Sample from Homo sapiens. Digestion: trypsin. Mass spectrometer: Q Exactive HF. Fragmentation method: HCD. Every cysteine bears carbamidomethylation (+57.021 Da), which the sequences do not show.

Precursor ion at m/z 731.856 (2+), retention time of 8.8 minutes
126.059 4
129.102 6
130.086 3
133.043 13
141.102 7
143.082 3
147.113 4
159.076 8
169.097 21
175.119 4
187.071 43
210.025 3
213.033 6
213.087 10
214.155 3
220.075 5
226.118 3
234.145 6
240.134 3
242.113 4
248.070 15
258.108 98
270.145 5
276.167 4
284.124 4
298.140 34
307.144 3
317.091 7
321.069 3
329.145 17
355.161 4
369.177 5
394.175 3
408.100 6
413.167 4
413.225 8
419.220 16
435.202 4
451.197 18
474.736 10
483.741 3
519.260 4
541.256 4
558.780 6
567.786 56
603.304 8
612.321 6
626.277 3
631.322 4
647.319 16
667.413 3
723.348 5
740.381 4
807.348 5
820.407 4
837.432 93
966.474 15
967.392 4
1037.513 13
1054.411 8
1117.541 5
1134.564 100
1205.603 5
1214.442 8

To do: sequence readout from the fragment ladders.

For the precursor at m/z 731.856 in charge state 2+, the neutral mass is 1461.697 Da.

y ions read from the C-terminal end; the starting point is water plus a proton (19.018):
y1 175.119: +156.101 = R
y2 276.167: +101.048 = T
y3 413.225: +137.058 = H
y5 612.321: +199.096 = possibly A + Q
y6 740.381: +128.060 = Q
y7 837.432: +97.051 = P
y8 966.474: +129.042 = E
y9 1037.513: +71.039 = A
y10 1134.564: +97.051 = P
y11 1205.603: +71.039 = A
From the last y ion to the whole peptide (MH+): 257.10 = possibly A + W, or C(+57.02) + P, or E + Q

Reading from the N-terminal end, the b series starts at a proton (1.007):
b ion 187.071: +186.064 = possibly W, or A + D, or E + G
b ion 258.108: +71.037 = A
b ion 329.145: +71.037 = A
b ion 626.277: +297.132 = residues left unassigned

That gives (186.064 Da)AAPAEPQ(199.096 Da)HTR; these steps do not settle the rest.

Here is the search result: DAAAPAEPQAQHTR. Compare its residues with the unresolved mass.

DA weighs 186.064, for the gap of 186.064.
AQ weighs 199.096, for the gap of 199.096.
The peptide's calculated mass is 1461.696 Da.

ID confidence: 0.99
Fragment matches: y1 = 175.119; y2 = 276.167; y3 = 413.225; y5 = 612.321; y6 = 740.381; y7 = 837.432; y7++ = 419.220; y8 = 966.474; y8++ = 483.741; y9 = 1037.513; y9++ = 519.260; y10 = 1134.564; y10++ = 567.786; y11 = 1205.603; y11++ = 603.304; b2 = 187.071; b3 = 258.108; b4 = 329.145; b7 = 626.277; y7-NH3 = 820.407; y8-H2O++ = 474.736; y10-NH3 = 1117.541; y10-H2O++ = 558.780; a2 = 159.076; prec-NH3++ = 723.348; AP-CO internal = 141.102; AA internal = 143.082; AP internal = 169.097; PQ internal = 226.118; AAP internal = 240.134; PAE internal = 298.140; EPQ internal = 355.161; APAE internal = 369.177
Another precursor seems to contribute: SCCSCCPVGCSK, charge 2, m/z 731.26; its peaks: y1 = 147.113; y2 = 234.145; b2 = 248.070; y3 = 394.175; b3 = 408.100; y4 = 451.197; y6 = 647.319; y7 = 807.348; y9 = 1054.411; y10 = 1214.442